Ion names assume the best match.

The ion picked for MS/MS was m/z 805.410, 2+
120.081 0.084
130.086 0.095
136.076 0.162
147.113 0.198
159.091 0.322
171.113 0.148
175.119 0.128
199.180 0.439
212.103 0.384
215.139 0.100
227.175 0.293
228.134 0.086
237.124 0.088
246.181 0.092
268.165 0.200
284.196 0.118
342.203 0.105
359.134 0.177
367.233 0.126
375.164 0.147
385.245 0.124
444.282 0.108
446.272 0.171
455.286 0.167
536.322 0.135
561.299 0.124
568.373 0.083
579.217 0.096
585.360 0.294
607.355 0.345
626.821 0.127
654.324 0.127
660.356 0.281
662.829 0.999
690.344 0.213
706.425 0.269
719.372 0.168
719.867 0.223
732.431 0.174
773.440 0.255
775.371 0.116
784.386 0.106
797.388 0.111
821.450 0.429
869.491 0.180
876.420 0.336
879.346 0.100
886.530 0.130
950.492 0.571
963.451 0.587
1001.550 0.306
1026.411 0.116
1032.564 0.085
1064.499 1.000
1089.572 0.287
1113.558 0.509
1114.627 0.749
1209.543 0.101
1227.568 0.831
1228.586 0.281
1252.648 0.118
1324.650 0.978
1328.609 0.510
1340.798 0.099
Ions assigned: imm(F) (120.081) | imm(Y) (136.076) | y1 (175.119) | b3-18 (268.165) | int PNY (375.164) | y4 (536.322) | y5 (607.355) | y11(2+) (662.829) | y6 (706.425) | y12(2+) (719.372) | y12(2+) iso1 (719.867) | y7 (821.450) | y8 (950.492) | y9 (1113.558) | y11 (1324.650)
Peptide: ATLPNYEDVATFLR
Certainty: probable
Formula: C73H112N18O23
Calculated monoisotopic mass: 1608.8148 Da
Protein match: U5 small nuclear ribonucleoprotein 200 kDa helicase (SNRNP200, O75643)
Location: 653-666
Protein's organism: Homo sapiens
Precursor neutral mass: 1608.805 Da

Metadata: Organism(s): Homo sapiens. Method-development study that tests isoelectric focusing of peptides on immobilized pH gradient (IPG) strips as a first fractionation dimension for deep shotgun proteomics of HEK293 cells. Different strip types, strip cutting schemes (e.g. 6 versus 24 pieces), peptide loads (25 µg, 250 µg, 1 mg) and elution steps were compared, with unfractionated digests as reference. Sample conditions: run type: fraction series; strain: HEK293; material: cells; fraction: 08. Fragmented using HCD.